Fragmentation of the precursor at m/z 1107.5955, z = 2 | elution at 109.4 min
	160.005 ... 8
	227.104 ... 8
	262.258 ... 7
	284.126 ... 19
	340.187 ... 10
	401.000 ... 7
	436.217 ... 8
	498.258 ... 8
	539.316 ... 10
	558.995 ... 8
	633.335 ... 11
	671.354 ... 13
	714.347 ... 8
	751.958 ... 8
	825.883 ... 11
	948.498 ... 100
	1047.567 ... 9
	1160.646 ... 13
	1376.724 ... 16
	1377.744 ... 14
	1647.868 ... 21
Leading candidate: AVGPEITK[+42.0106]TDLVPAFQNLMK (fairly confident)
Modified residues: acetylation on K8
Molecular formula: C100H164N24O30S
Precursor mass error: -0.1 ppm
Backbone bonds with an ion: 6 of 19
Source protein: Serine/threonine-protein phosphatase 2A 65 kDa regulatory subunit A alpha isoform (Ppp2r1a, Q76MZ3)
Observed mass: 2213.176 Da
Order taken from the database: A1-I6, T7-K8, T9-D10, P13-F15, Q16-K20
Fragment ions: 633.335 (y5), 948.498 (y8), 1047.567 (y9), 1160.646 (y10), 1376.724 (y12), 1647.868 (y14), 436.217 (b5-18), 227.104 (internal PE), 284.126 (internal GPE), 340.187 (internal PEI), 671.354 (internal PAFQNL)

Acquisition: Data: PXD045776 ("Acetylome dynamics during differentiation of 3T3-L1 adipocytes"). Source species: Mus musculus. Experimental condition: strain: 3T3-L1; material: differentiating adipocyte cells; extract: acetyl-lysine peptide immunoaffinity enrichment. Proteins were subjected to digestion with trypsin. Source instrument: Q Exactive HF.